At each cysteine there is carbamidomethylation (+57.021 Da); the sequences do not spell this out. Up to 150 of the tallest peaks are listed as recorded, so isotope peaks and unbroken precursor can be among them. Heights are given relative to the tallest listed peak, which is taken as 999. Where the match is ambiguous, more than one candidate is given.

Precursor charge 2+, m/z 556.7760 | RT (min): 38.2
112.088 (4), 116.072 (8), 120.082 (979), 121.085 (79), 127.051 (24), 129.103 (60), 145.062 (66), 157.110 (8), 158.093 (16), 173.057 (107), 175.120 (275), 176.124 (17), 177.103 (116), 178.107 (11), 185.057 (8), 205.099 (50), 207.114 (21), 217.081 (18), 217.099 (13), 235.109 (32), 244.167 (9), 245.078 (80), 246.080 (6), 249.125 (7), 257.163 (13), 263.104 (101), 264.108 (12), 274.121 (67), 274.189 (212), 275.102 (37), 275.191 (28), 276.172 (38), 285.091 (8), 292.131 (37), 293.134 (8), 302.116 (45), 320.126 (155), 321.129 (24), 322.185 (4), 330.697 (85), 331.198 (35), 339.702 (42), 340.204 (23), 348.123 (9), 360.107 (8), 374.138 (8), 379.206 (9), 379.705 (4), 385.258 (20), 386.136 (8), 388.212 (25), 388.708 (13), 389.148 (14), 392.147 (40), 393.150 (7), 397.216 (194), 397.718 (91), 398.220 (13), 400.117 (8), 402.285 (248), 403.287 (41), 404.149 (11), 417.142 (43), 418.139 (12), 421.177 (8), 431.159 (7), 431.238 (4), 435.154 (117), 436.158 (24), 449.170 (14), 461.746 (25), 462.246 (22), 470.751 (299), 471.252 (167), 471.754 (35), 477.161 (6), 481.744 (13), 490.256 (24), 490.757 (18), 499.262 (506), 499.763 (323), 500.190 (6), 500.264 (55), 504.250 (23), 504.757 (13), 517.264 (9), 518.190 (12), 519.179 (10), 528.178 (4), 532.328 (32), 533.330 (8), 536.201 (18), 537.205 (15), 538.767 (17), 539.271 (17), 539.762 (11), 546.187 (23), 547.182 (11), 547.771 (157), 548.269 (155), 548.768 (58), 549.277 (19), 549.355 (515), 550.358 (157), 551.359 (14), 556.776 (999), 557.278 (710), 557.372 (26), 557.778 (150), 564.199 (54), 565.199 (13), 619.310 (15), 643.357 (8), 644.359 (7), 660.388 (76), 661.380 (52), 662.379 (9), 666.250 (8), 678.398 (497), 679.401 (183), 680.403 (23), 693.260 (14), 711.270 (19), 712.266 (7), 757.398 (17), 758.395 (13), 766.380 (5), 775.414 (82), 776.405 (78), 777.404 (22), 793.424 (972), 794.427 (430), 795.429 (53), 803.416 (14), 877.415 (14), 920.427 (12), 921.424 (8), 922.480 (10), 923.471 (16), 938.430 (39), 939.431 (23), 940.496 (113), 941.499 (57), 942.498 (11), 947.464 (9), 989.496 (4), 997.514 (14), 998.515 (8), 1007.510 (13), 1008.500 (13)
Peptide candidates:
- DGFDEFKVR: 0.99
PTMs: none
Calculated mass: 1111.5298 Da
Mass error: +6.8 ppm
Cleavages seen: 8 of 8
Residues the ladder does not order: none
Explained peaks:
| m/z | ion |
|---|---|
| 175.120 | y1 +R |
| 274.189 | y2 +V |
| 402.285 | y3 +K |
| 549.355 | y4 +F |
| 678.398 | y5 +E |
| 339.702 | y5++ |
| 793.424 | y6 +D |
| 397.216 | y6++ |
| 940.496 | y7 +F |
| 470.751 | y7++ |
| 997.514 | y8 +G |
| 499.262 | y8++ |
| 173.057 | b2 +DG |
| 320.126 | b3 +F |
| 435.154 | b4 +D |
| 564.199 | b5 +E |
| 711.270 | b6 +F |
| 938.430 | b8 +KV |
| 157.110 | y1-H2O |
| 158.093 | y1-NH3 |
| 257.163 | y2-NH3 |
| 385.258 | y3-NH3 |
| 532.328 | y4-NH3 |
| 660.388 | y5-H2O |
| 330.697 | y5-H2O++ |
| 775.414 | y6-H2O |
| 776.405 | y6-NH3 |
| 388.212 | y6-H2O++ |
| 922.480 | y7-H2O |
| 923.471 | y7-NH3 |
| 461.746 | y7-H2O++ |
| 490.256 | y8-H2O++ |
| 302.116 | b3-H2O |
| 417.142 | b4-H2O |
| 546.187 | b5-H2O |
| 693.260 | b6-H2O |
| 920.427 | b8-H2O |
| 145.062 | a2 |
| 292.131 | a3 |
| 536.201 | a5 |
| 547.771 | precursor-H2O++ |
| 556.776 | precursor++ |
| 177.103 | internal GF-CO |
| 205.099 | internal GF |
| 217.081 | internal DE-CO |
| 235.109 | internal FD-CO |
| 245.078 | internal DE |
| 263.104 | internal FD |
| 276.172 | internal FK |
| 374.138 | internal FDE-H2O |
| 392.147 | internal FDE |
| 449.170 | internal GFDE |
| 112.088 | Imm-R-NH3 |
| 120.082 | Imm-F |
| 121.085 | Imm-F isotope |
| 176.124 | y1 isotope |
| 178.107 | internal GF-CO isotope |
| 246.080 | internal DE isotope |
| 264.108 | internal FD isotope |
| 275.191 | y2 isotope |
| 293.134 | a3 isotope |
| 321.129 | b3 isotope |
| 331.198 | y5-H2O++ isotope |
| 340.204 | y5++ isotope |
| 393.150 | internal FDE isotope |
| 397.718 | y6++ isotope |
| 398.220 | y6++ 2nd isotope |
| 403.287 | y3 isotope |
| 436.158 | b4 isotope |
| 462.246 | y7-H2O++ isotope |
| 471.252 | y7++ isotope |
| 471.754 | y7++ 2nd isotope |
| 490.757 | y8-H2O++ isotope |
| 499.763 | y8++ isotope |
| 500.264 | y8++ 2nd isotope |
| 533.330 | y4-NH3 isotope |
| 548.269 | precursor-H2O++ isotope |
| 548.768 | precursor-H2O++ 2nd isotope |
| 550.358 | y4 isotope |
| 551.359 | y4 2nd isotope |
| 557.278 | precursor++ isotope |
| 557.778 | precursor++ 2nd isotope |
| 565.199 | b5 isotope |
| 679.401 | y5 isotope |
| 680.403 | y5 2nd isotope |
| 777.404 | y6-NH3 isotope |
| 794.427 | y6 isotope |
| 795.429 | y6 2nd isotope |
| 921.424 | b8-H2O isotope |
| 939.431 | b8 isotope |
| 941.499 | y7 isotope |
| 942.498 | y7 2nd isotope |
| 998.515 | y8 isotope |

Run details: The origin of the sample is Homo sapiens. Ions fragmented via HCD.